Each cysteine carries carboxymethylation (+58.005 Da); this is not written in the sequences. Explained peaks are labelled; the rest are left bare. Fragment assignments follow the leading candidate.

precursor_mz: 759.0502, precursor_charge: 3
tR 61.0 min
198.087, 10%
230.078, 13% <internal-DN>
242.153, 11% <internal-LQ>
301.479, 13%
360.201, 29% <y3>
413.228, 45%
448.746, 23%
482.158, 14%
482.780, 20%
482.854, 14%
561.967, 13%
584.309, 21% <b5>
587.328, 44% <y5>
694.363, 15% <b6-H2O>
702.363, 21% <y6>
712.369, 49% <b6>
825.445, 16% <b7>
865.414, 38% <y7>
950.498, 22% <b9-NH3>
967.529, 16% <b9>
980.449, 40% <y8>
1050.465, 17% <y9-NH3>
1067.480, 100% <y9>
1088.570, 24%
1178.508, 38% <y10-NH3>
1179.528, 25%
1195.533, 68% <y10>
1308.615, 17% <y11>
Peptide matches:
#1 QN(+0.98)LQVQLAAIQSDYDNLNAR	55%
#2 QNLQ(+0.98)VQLAAIQSDYDNLNAR	35%
Same sequence; the site is what is uncertain.
From protein: Paramyosin (MEDL_24660, A0A8S3RM96) | Location: 253-272 | Taxon: Mytilus edulis

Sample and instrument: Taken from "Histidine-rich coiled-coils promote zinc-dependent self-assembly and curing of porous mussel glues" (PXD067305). Sample source (organism): Mytilus edulis. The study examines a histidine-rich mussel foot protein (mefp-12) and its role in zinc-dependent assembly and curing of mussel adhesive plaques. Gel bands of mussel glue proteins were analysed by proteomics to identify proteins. Cleaved with trypsin. Tandem mass spectra were obtained on Orbitrap Fusion.